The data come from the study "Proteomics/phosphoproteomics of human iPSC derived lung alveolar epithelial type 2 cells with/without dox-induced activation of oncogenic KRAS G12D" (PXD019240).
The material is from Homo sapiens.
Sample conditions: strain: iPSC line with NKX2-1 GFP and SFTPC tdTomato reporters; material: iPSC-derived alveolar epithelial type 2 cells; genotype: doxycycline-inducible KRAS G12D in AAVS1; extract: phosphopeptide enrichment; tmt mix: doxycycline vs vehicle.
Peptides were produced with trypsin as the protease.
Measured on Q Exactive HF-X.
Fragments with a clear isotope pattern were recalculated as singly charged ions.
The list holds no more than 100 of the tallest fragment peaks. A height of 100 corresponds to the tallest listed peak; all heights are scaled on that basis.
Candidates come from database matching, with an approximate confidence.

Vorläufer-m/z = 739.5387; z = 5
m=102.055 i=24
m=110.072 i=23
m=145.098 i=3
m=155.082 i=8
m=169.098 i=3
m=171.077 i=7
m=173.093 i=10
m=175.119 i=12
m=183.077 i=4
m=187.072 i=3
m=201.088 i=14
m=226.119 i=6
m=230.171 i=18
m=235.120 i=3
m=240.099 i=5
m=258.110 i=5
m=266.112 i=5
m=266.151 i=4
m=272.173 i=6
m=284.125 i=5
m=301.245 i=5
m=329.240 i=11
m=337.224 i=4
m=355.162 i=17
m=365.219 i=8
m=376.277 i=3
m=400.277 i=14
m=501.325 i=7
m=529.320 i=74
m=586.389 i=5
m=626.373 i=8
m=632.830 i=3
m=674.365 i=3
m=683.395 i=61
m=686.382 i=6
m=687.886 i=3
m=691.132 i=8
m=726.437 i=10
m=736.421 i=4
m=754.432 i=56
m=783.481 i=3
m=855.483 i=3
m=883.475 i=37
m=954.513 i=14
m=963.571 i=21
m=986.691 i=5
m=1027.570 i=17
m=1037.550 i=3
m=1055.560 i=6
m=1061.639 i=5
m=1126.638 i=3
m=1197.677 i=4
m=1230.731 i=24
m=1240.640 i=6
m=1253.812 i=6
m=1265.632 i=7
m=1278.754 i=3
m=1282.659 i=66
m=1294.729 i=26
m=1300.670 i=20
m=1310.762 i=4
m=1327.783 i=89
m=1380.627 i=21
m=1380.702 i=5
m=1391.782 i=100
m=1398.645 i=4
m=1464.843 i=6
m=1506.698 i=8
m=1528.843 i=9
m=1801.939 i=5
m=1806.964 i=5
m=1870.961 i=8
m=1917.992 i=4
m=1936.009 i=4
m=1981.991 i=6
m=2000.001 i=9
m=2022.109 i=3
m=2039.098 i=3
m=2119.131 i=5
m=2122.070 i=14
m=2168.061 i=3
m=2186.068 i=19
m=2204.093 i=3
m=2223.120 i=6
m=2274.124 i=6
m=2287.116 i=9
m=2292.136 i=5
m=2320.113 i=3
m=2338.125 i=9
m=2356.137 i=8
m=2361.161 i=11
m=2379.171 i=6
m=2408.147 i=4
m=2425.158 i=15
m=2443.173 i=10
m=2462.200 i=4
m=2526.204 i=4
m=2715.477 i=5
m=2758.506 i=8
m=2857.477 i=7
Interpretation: [TMT6plex]-VAEPGAEATSS[Phospho]TGEES[Phospho]GSEHPPAVPM[Oxidation]HNK[TMT6plex]R
Reliability: 45%
Not ruled out: [TMT6plex]-VAEPGAEATS[Phospho]STGEES[Phospho]GSEHPPAVPM[Oxidation]HNK[TMT6plex]R, 35%; something else, 20%
Taxon: Homo sapiens
Identified fragments (first sequence):
- 102.055: Imm-E
- 110.072: Imm-H
- 145.098: int. AT-CO
- 155.082: int. PG
- 169.098: int. PA
- 173.093: int. AT
- 175.119: y1
- 183.077: int. AE-H2O
- 187.072: int. GE
- 201.088: int. AE
- 226.119: int. PGA
- 230.171: tag ion
- 235.120: int. HP
- 240.099: int. GAE-H2O
- 258.110: int. GAE
- 266.151: int. PPA
- 284.125: int. EPG
- 301.245: a1
- 329.240: b1
- 355.162: int. AEPG
- 365.219: int. PPAV
- 400.277: b2
- 501.325: a3
- 529.320: b3
- 626.373: b4
- 683.395: b5
- 687.886: y10-NH3 2+
- 726.437: a6
- 736.421: b6-H2O
- 754.432: b6
- 783.481: y4
- 855.483: a7
- 883.475: b7
- 954.513: b8
- 963.571: y6-CH4SO
- 1027.570: y6
- 1037.550: b9-H2O
- 1055.560: b9
- 1126.638: y7
- 1197.677: y8
- 1230.731: y9-CH4SO
- 1294.729: y9
- 1327.783: y10-CH4SO
- 1391.782: y10
- 1464.843: y11-CH4SO
- 1528.843: y11
- 1801.939: y14
- 1870.961: y15-H3PO4
- 2000.001: y16-H3PO4
- 2186.068: y18-H3PO4
- 2287.116: y19-H3PO4